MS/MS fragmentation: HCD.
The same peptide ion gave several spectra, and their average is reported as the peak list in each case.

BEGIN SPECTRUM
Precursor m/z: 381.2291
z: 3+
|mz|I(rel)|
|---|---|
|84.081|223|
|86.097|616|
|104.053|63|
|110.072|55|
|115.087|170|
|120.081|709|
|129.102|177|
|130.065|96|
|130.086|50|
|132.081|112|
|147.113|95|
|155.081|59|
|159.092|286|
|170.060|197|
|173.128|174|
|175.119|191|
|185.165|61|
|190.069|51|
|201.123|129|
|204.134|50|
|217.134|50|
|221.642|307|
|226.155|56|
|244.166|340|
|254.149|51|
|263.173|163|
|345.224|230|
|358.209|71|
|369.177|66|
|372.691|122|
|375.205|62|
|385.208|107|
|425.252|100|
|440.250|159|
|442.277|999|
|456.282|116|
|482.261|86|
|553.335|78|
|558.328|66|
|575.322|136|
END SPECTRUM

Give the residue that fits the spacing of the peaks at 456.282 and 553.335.
The residue mass of proline (P) is 97.053, which matches the gap of 97.053.

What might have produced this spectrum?
1. VKDIPFPGLR, confident, 99%

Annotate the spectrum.
84.081 (immonium K-NH3), 86.097 (immonium L/I), 120.081 (immonium F), 155.081 (internal-PG), 175.119 (y1), 221.642 (y4++), 345.224 (y3), 358.209 (internal-IPF), 425.252 (y4-NH3), 442.277 (y4), 456.282 (b4), 553.335 (b5)